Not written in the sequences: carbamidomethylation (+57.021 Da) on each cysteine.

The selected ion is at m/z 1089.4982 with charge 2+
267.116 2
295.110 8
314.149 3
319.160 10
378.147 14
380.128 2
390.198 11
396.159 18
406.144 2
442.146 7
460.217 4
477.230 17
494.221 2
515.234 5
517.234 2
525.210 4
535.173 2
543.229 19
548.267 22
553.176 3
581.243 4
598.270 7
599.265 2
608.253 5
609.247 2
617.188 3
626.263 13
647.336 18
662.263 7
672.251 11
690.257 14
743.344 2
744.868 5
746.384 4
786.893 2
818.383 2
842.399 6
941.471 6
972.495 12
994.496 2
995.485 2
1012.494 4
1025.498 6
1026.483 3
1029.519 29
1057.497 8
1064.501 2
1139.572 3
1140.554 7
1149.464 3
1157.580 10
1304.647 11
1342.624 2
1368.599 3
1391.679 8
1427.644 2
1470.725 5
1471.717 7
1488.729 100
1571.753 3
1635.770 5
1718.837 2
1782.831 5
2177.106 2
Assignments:
m/z 267.116: internal-M[+15.9949]F-CO
m/z 295.110: internal-M[+15.9949]F
m/z 319.160: y3
m/z 378.147: b3-H2O
m/z 390.198: y4
m/z 396.159: b3
m/z 442.146: internal-M[+15.9949]FM[+15.9949]
m/z 460.217: internal-PSFQ
m/z 477.230: y5
m/z 515.234: a4
m/z 525.210: b4-H2O
m/z 543.229: b4
m/z 548.267: y6
m/z 626.263: b5-CH4SO
m/z 647.336: y7
m/z 662.263: a5
m/z 672.251: b5-H2O
m/z 690.257: b5
m/z 744.868: y15 2+
m/z 818.383: y16 2+
m/z 972.495: y10
m/z 1012.494: y11-NH3
m/z 1029.519: y11
m/z 1057.497: prec-CH4SO 2+
m/z 1139.572: y12-H2O
m/z 1140.554: y12-NH3
m/z 1149.464: b9
m/z 1157.580: y12
m/z 1304.647: y13
m/z 1368.599: b12-CH4SO
m/z 1391.679: y14
m/z 1470.725: y15-H2O
m/z 1471.717: y15-NH3
m/z 1488.729: y15
m/z 1635.770: y16
m/z 1718.837: y17-CH4SO
m/z 1782.831: y17
Call: FTM[+15.9949]FM[+15.9949]PSFQGPEVVASAGDK - 99%
Chemical formula: C97H144N22O31S2; Calculated mass: 2176.9809 Da; Error: +0.4 ppm; Matched intensity: 83%; Backbone bonds with an ion: 13 of 19; Source protein: Sulfide-quinone reductase (sqr, O67931); Protein positions: 247-266; Observed mass: 2176.982 Da

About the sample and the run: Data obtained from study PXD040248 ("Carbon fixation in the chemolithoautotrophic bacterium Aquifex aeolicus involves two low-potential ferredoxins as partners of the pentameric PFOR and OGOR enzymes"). Derived from Aquifex aeolicus. The sample: strain: VF5; material: cells; medium: SME mineral medium with thiosulfate under H2/CO2; time: late exponential phase; extract: total protein extract (5% SDS), S-Trap digestion. Digested with trypsin. How were the spectra acquired? On Q Exactive, using HCD.